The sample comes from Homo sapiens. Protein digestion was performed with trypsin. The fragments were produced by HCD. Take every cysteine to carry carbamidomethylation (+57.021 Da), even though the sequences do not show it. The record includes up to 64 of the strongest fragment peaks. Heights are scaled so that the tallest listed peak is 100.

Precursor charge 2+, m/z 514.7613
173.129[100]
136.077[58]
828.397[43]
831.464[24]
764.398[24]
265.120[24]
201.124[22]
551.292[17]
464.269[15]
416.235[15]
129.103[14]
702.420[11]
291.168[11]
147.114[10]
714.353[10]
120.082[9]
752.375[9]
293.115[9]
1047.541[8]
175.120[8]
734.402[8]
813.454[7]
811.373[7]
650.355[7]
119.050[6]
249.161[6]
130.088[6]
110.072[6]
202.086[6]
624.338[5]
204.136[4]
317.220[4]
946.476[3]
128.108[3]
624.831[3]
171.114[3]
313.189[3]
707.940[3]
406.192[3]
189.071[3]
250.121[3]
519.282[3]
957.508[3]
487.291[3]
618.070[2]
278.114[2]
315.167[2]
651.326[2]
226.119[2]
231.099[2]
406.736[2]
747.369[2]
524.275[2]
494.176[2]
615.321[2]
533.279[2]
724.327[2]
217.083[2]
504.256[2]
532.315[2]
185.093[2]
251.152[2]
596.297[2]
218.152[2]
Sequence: SINYSM(ox)LGK [99%]
Modified residues: oxidation on M6
Chemical formula: C44H73N11O15S
Bonds covered: 6 of 8
Precursor neutral mass: 1027.508 Da
Annotated peaks: a2 at 173.129, immonium Y at 136.077, y7 at 828.397, y7-CH4SO at 764.398, b2 at 201.124, y5 at 551.292, y1-H2O at 129.103, y1 at 147.114, y6 at 714.353, y7-NH3 at 811.373, y6-CH4SO at 650.355, y1-NH3 at 130.088, y2 at 204.136, y3 at 317.220, internal LG at 171.114, y7-NH3²⁺ at 406.192, internal NY-CO at 250.121, y5-CH4SO at 487.291, internal NY at 278.114, b3 at 315.167, y5-H2O at 533.279